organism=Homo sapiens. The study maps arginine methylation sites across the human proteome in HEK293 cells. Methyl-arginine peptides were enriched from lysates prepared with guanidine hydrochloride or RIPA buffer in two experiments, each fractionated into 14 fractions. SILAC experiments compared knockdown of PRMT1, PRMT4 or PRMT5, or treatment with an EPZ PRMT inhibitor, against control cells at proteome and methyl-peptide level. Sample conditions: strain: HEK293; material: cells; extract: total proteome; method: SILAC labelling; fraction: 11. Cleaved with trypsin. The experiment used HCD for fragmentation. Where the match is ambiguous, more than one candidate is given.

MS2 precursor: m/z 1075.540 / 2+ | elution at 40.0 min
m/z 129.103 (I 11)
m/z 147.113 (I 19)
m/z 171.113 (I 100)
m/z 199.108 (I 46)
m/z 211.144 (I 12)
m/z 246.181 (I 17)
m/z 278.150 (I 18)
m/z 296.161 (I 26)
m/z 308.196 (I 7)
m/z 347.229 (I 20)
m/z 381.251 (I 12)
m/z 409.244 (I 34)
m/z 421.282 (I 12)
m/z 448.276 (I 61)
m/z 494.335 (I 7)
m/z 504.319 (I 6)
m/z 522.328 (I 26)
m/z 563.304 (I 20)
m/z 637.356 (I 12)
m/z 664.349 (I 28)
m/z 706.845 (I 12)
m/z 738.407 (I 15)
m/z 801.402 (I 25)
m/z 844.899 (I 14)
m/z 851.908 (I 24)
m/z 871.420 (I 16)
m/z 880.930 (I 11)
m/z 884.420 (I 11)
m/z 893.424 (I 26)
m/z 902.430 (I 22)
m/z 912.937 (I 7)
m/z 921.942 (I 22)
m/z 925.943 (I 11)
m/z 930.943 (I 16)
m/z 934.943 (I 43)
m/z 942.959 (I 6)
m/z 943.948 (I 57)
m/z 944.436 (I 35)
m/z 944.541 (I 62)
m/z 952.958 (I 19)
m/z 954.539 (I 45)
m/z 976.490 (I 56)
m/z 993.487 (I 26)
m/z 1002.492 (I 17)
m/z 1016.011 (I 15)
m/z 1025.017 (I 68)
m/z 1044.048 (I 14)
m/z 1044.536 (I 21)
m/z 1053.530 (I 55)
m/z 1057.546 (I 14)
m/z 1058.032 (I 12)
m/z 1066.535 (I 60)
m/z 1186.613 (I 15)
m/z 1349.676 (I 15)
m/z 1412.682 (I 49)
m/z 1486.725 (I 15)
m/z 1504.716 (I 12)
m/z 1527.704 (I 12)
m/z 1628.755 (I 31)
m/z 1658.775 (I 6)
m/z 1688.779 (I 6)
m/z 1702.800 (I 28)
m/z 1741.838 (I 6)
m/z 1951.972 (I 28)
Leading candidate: TPPLITDYREYHTDTTVK (prob. 99%)
Mods: none
Calculated mass: 2149.0691 Da
Intensity explained: 74%
Cleavages seen: 15 of 17
Species: Homo sapiens
Residues whose order the peaks leave open: Y8-E10
Matched peaks: 147.113 = y1; 246.181 = y2; 347.229 = y3; 448.276 = y4; 563.304 = y5; 664.349 = y6; 1412.682 = y11; 706.845 = y11(2+); 1527.704 = y12; 1628.755 = y13; 1741.838 = y14; 871.420 = y14(2+); 1951.972 = y16; 976.490 = y16(2+); 1025.017 = y17(2+); 199.108 = b2; 296.161 = b3; 409.244 = b4; 522.328 = b5; 738.407 = b7; 1186.613 = b10; 1349.676 = b11; 1486.725 = b12; 1702.800 = b14; 851.908 = b14(2+); 902.430 = b15(2+); 952.958 = b16(2+); 1002.492 = b17(2+); 129.103 = y1-H2O; 1016.011 = y17-H2O(2+); 278.150 = b3-H2O; 504.319 = b5-H2O; 893.424 = b15-H2O(2+); 943.948 = b16-H2O(2+); 944.436 = b16-NH3(2+); 993.487 = b17-H2O(2+); 171.113 = a2; 381.251 = a4; 494.335 = a5; 1066.535 = parent-H2O(2+); 211.144 = internal PL; 308.196 = internal PPL; 421.282 = internal PPLI; 637.356 = internal PPLITD